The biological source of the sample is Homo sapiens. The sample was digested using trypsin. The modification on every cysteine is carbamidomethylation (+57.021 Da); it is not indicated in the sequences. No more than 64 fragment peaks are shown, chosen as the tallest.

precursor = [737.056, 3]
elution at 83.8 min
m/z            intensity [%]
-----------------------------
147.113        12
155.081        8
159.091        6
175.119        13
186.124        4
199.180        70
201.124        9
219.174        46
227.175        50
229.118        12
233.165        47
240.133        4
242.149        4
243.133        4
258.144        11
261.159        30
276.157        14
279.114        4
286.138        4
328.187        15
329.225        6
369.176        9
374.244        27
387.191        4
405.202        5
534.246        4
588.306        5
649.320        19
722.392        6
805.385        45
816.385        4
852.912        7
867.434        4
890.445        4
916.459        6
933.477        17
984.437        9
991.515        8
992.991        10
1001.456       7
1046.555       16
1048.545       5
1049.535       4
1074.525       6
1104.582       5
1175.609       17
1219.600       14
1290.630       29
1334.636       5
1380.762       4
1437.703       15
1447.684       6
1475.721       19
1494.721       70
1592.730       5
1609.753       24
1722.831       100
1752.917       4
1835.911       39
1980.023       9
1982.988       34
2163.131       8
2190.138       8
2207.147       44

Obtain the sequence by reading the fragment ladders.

In neutral form, the 3+ precursor at m/z 737.056 has a mass of 2208.146 Da.

Here is the y series, read from the C-terminus and starting from water plus a proton (19.018):
y1 147.113: +128.095 = K
y2 276.157: +129.044 = E
y3 405.202: +129.045 = E
y5 649.320: +244.118 = a mass that would fit F + P, or L/I + M
y7 933.477: +284.157 = a mass that would fit Q + R
y8 1046.555: +113.078 = L/I
y9 1175.609: +129.054 = E
y10 1290.630: +115.021 = D
y11 1437.703: +147.073 = F
y12 1494.721: +57.018 = G
y13 1609.753: +115.032 = D
y14 1722.831: +113.078 = L/I
y15 1835.911: +113.080 = L/I
y16 1982.988: +147.077 = F
From the end of the y ladder to the whole peptide (MH+): 226.17 = maybe L/I + L/I

Starting from a proton (1.007), the b series reads from the N-terminus:
b2 227.175: +226.168 = maybe L/I + L/I
b3 374.244: +147.069 = F

Putting the steps together: <226.168>FLLDGFDEL<284.157><244.118>EEK. This is not a full sequence. Each L may be isoleucine.

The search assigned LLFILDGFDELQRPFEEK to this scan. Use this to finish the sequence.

Gap 226.168 -> LL (226.168)
Gap 284.157 -> QR (284.160)
Gap 244.118 -> PF (244.121)
Peptide mass: 2208.147 Da (calculated).

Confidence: 99%
Fragment matches:
m/z 1722.83: y14
m/z 1494.72: y12
m/z 199.18: a2
m/z 227.18: b2
m/z 233.17: internal LF-28
m/z 805.39: y13^2+
m/z 1835.91: y15
m/z 1982.99: y16
m/z 261.16: internal LF
m/z 1290.63: y10
m/z 374.24: b3
m/z 1609.75: y13
m/z 649.32: y5
m/z 933.48: y7
m/z 1175.61: y9
m/z 1046.56: y8
m/z 1437.70: y11
m/z 276.16: y2
m/z 147.11: y1
m/z 229.12: internal LD
m/z 258.14: y2-18
m/z 201.12: internal LD-28
m/z 852.91: y14-18^2+
m/z 916.46: y7-17
m/z 1048.55: y17^2+
m/z 588.31: y9^2+
m/z 1592.73: y13-17
m/z 405.20: y3
m/z 242.15: internal LQ
m/z 243.13: internal EL
m/z 286.14: internal LDG
m/z 387.19: y3-18